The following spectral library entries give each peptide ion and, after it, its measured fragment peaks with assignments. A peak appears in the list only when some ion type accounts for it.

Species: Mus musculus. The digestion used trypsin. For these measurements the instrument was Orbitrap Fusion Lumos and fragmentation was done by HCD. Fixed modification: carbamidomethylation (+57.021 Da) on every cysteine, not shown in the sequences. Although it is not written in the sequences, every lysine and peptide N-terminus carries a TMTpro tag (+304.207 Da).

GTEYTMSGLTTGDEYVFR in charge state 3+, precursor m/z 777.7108
'104.053','35' imm M;
'136.076','66' imm Y;
'175.119','31' y1;
'215.139','9' internal LT;
'272.161','7' internal GLT;
'305.160','9' y2-17;
'305.214','16' cleaved tag;
'322.187','13' y2;
'421.256','13' y3;
'463.284','10' b2;
'584.322','25' y4;
'592.327','85' b3;
'713.363','48' y5;
'727.396','12' a4;
'755.390','75' b4;
'828.388','16' y6;
'838.430','58' b5-18;
'856.438','100' b5;
'885.412','74' y7;
'969.459','8' b6-18;
'986.458','98' y8;
'987.476','34' b6;
'1074.507','8' b7;
'1087.507','88' y9;
'1113.521','14' b8-18;
'1131.530','41' b8;
'1200.589','12' y10;
'1257.616','29' y11;
'1344.643','23' y12
Confidence: very high, 99%

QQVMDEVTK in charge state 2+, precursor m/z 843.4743
'305.214','49' cleaved tag;
'405.279','24' a1;
'433.272','99' b1;
'451.321','75' y1;
'533.338','18' a2;
'552.366','67' y2;
'561.331','100' b2;
'632.403','17' a3;
'651.437','29' y3;
'660.402','63' b3;
'780.479','46' y4;
'791.444','27' b4;
'895.504','22' y5;
'896.505','23' y5 M+1;
'906.466','60' b5;
'907.471','65' b5 M+1;
'1026.552','15' y6;
'1035.511','46' b6;
'1134.574','27' b7;
'1236.634','37' y8-17;
'1253.663','15' y8
Confidence: very high, 99%

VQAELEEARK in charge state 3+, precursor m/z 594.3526
'102.055','30' imm E;
'305.214','89' cleaved tag;
'339.733','80' y3^2;
'376.290','30' a1;
'404.254','32' y4^2;
'404.283','67' b1;
'451.320','100' y1;
'525.317','43' y6^2;
'532.341','38' b2;
'590.389','37' y2-17;
'603.377','36' b3;
'665.869','23' b9^2;
'689.386','53' y9^2;
'732.424','69' b4;
'845.505','24' b5;
'974.542','31' b6;
'1103.589','24' b7;
'1249.704','27' y8;
'1377.770','38' y9
Confidence: very high, 99%

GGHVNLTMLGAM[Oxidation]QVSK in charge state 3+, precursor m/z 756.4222
'110.071','5' imm H;
'276.101','32' internal M[Oxidation]Q;
'278.662','19' b3^2;
'305.215','12' cleaved tag;
'328.196','15' b4^2;
'385.218','67' b5^2;
'419.257','9' b2;
'441.760','26' b6^2;
'451.321','40' y1;
'483.279','100' b7-18^2;
'492.284','37' b7^2;
'528.322','8' a3;
'538.353','78' y2;
'548.800','19' b8-18^2;
'556.317','29' b3;
'557.805','11' b8^2;
'614.351','7' b9^2;
'627.393','6' a4;
'637.421','29' y3;
'642.857','19' b10^2;
'655.386','18' b4;
'678.377','6' b11^2;
'678.877','8' b11^2 M+1;
'748.457','11' y4-17;
'765.480','14' y4;
'769.428','11' b5;
'848.518','10' y5-64;
'882.513','9' b6;
'912.516','5' y5;
'919.555','5' y6-64;
'965.547','8' b7-18;
'976.575','17' y7-64;
'983.562','8' b7;
'1040.574','8' y7;
'1114.599','6' b8
Confidence: very high, 99%

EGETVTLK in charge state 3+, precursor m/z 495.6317
'102.055','5' imm E;
'173.129','6' internal TV-28;
'183.113','3' internal TV-18;
'187.144','21' internal TL-28;
'201.124','4' internal TV;
'215.139','3' internal TL;
'282.706','2' y2^2;
'305.215','15' cleaved tag;
'434.258','15' b1;
'451.321','100' y1;
'473.269','2' b2-18;
'491.279','12' b2;
'564.406','32' y2;
'592.328','6' a3;
'620.323','41' b3;
'665.457','27' y3;
'693.376','8' a4;
'703.360','32' b4-18;
'721.371','51' b4;
'802.428','3' b5-18;
'820.441','9' b5;
'903.477','11' b6-18;
'921.488','3' b6
Confidence: very high, 99%

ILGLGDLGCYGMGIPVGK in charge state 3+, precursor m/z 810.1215
'136.076','24' imm Y;
'169.133','16' internal PV-28;
'197.128','6' internal PV;
'246.092','5' internal GMG;
'305.214','16' cleaved tag;
'352.735','13' y4^2;
'390.307','6' a1;
'418.299','21' b1;
'451.320','34' y1;
'508.342','52' y2;
'531.383','15' b2;
'588.404','10' b3;
'607.408','6' y3;
'701.487','13' b4;
'704.463','100' y4;
'758.511','7' b5;
'873.537','52' b6;
'986.623','18' b7;
'1043.643','21' b8;
'1203.671','18' b9
Confidence: high, 90%